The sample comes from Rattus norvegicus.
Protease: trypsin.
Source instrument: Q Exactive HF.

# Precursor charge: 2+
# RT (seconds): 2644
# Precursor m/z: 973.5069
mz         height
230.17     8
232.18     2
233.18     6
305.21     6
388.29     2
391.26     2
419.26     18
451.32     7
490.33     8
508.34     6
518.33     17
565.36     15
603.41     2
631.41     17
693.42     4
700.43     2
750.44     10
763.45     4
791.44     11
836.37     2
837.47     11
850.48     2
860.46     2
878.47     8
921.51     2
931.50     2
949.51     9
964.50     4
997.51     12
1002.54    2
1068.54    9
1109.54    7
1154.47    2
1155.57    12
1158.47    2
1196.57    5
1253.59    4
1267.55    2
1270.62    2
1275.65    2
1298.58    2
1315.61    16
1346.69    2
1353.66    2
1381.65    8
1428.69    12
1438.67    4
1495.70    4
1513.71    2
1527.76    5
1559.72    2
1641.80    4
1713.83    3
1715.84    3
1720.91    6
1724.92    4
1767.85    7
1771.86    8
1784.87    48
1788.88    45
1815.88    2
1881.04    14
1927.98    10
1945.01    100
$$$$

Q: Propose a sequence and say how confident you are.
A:
1. [TMTpro]-NVLC[Carbamidomethyl]SAC[Carbamidomethyl]SGQGGK[TMTpro] 0.99

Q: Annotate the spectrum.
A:
451.32	y(1)
508.34	y(2)
565.36	y(3)
693.42	y(4)
750.44	y(5)
837.47	y(6)
997.51	y(7)
1068.54	y(8)
1155.57	y(9)
1315.61	y(10)
1428.69	y(11)
1527.76	y(12)
419.26	b(1)
518.33	b(2)
631.41	b(3)
791.44	b(4)
878.47	b(5)
949.51	b(6)
1109.54	b(7)
1196.57	b(8)
1253.59	b(9)
1381.65	b(10)
1438.67	b(11)
1495.70	b(12)
1298.58	y(10)-NH3
860.46	b(5)-H2O
931.50	b(6)-H2O
391.26	a(1)
490.33	a(2)
603.41	a(3)
763.45	a(4)
850.48	a(5)
921.51	a(6)
1353.66	a(10)
964.50	precursor-H2O^2+
305.21	whole tag

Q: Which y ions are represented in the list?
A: y1, y2, y3, y4, y5, y6, y7, y8, y9, y10, y11 and y12.